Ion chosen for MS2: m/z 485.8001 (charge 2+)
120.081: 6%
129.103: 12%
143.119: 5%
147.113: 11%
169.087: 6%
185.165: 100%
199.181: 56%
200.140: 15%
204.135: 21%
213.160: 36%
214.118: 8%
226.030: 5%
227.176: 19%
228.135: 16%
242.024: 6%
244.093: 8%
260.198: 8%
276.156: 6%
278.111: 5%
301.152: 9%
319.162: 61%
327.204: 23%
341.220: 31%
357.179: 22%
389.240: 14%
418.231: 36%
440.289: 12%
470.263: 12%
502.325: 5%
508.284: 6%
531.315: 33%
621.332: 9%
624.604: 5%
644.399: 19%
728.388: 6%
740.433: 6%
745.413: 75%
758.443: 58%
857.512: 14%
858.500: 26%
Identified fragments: y1+ = 147.113, y2+ = 204.135, y3+ = 319.162, y4+ = 418.231, y5+ = 531.315, y6+ = 644.399, y7+ = 758.443, y8+ = 857.512, b2+ = 213.160, b3+ = 327.204, b4+ = 440.289, y1-H2O+ = 129.103, y3-H2O+ = 301.152, a2+ = 185.165, int(IL-CO) = 199.181, int(NI-CO) = 200.140, int(VN) = 214.118, int(IL) = 227.176, int(NI) = 228.135, int(NIL) = 341.220
Suggested sequence: IVNILVN[+0.9840]GK
Probability correct: 0.99
Close rivals: none in contention
Molecular formula: C44H79N11O13 | Mass error: -0.2 ppm | Bonds covered: 8 of 8 | Protein: phosphatidate phosphatase (PBANKA_0401800, A0A509AHH5) | Precursor neutral mass: 969.586 Da

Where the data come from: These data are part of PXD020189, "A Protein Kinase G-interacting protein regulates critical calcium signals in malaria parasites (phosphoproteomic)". Organism of origin: Plasmodium berghei ANKA. The sample: strain: ANKA. Protease: trypsin. Instrument of acquisition: Orbitrap Fusion Lumos.